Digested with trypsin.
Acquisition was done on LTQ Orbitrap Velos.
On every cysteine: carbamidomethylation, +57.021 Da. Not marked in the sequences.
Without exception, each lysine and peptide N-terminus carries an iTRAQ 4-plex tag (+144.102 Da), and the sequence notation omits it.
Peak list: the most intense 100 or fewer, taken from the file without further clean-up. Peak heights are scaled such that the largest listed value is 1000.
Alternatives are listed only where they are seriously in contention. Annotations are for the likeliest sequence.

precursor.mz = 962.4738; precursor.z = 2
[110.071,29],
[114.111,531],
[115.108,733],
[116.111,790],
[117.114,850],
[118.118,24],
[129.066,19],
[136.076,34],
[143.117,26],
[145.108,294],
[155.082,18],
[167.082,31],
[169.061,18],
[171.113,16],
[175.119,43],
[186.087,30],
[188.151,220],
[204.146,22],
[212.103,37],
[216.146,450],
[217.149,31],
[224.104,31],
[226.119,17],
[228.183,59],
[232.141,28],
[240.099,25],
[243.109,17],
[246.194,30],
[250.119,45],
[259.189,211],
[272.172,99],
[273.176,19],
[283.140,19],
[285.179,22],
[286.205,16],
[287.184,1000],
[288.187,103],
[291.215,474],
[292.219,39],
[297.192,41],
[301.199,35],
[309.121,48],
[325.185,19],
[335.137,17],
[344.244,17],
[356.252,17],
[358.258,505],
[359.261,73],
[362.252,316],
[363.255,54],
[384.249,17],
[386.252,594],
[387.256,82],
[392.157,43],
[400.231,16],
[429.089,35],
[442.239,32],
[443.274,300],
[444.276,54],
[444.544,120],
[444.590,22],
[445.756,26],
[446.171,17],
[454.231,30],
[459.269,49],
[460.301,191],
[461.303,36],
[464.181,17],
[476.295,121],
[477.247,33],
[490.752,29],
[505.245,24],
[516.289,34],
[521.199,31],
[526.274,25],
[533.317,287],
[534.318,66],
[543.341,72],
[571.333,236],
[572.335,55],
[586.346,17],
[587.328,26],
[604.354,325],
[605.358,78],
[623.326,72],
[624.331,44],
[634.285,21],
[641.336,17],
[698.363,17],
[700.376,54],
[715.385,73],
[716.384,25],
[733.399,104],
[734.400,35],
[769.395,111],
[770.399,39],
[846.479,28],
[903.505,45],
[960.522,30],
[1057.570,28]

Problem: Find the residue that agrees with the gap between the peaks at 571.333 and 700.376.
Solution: Peak-to-peak difference 129.043; matches glutamate (E), residue mass 129.043.

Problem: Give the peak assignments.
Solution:
291.215: y1 +K
362.252: y2 +A
476.295: y3 +N
533.317: y4 +G
604.354: y5 +A
733.399: y6 +E
846.479: y7 +L
903.505: y8 +G
960.522: y9 +G
1057.570: y10 +P
216.146: b1 +A
287.184: b2 +A
386.252: b3 +V
443.274: b4 +G
571.333: b5 +Q
700.376: b6 +E
344.244: y2-H2O
459.269: y3-NH3
516.289: y4-NH3
587.328: y5-NH3
715.385: y6-H2O
769.395: b7-H3PO4
188.151: a1
259.189: a2
358.258: a3
543.341: a5
129.066: int(AG)
143.117: int(AV-CO)
155.082: int(PG)
171.113: int(AV)
186.087: int(GQ)
212.103: int(PGG)
243.109: int(AGN)
325.185: int(PGGL)
454.231: int(PGGLE)
145.108: cleaved tag
114.111: reporter
115.108: reporter
116.111: reporter
117.114: reporter
118.118: reporter isotope
217.149: b1 isotope
288.187: b2 isotope
292.219: y1 isotope
359.261: a3 isotope
363.255: y2 isotope
387.256: b3 isotope
444.276: b4 isotope
534.318: y4 isotope
572.335: b5 isotope
605.358: y5 isotope
716.384: y6-H2O isotope
734.400: y6 isotope
770.399: b7-H3PO4 isotope

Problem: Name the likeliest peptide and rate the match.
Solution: AAVGQES(+79.97)PGGLEAGNAK
Est. probability: 99%

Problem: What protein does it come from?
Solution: Sister chromatid cohesion protein PDS5 homolog A (PDS5A, Q29RF7), residues 1299 to 1315.